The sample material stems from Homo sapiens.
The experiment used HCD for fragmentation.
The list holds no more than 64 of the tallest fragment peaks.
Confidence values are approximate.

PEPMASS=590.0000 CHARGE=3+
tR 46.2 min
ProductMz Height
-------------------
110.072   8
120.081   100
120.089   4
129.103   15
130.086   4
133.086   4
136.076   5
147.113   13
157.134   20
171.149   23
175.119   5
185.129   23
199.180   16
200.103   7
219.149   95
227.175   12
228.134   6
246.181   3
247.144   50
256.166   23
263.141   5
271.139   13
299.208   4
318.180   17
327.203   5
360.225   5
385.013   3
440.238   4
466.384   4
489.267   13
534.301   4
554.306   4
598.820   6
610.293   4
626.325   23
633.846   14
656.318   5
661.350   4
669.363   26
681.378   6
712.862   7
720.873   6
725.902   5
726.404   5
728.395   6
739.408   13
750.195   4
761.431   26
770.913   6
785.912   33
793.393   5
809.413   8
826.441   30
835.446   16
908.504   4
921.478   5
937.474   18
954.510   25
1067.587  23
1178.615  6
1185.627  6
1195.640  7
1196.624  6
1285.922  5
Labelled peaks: 147.113 y1, 246.181 y2, 360.225 y3, 489.267 y4, 626.325 y5, 739.408 y6, 826.441 y7, 954.510 y8, 1067.587 y9, 534.301 y9++, 1195.640 y10, 633.846 y11++, 669.363 y12++, 725.902 y13++, 761.431 y14++, 247.144 b2, 318.180 b3, 129.103 y1-H2O, 130.086 y1-NH3, 809.413 y7-NH3, 937.474 y8-NH3, 1178.615 y10-NH3, 219.149 a2, 157.134 int AL-CO, 185.129 int AL, 200.103 int AQ, 256.166 int ALA, 271.139 int AAQ, 327.203 int ALAA, 110.072 imm(H), 120.081 imm(F), 726.404 y13++ isotope
Sequence: FVALAAQLQSIHENVK
Probability correct: 99%
Not ruled out: none in contention
Molecular formula: C80H130N22O23
Explained intensity: 74%
Bond coverage: 14 of 15
Source protein: Nucleoporin p58/p45 (NUP58, Q9BVL2)
Protein positions: 396-411
Protein's organism: Homo sapiens
Measured neutral mass: 1766.978 Da
Residues whose order the peaks leave open: F1-V2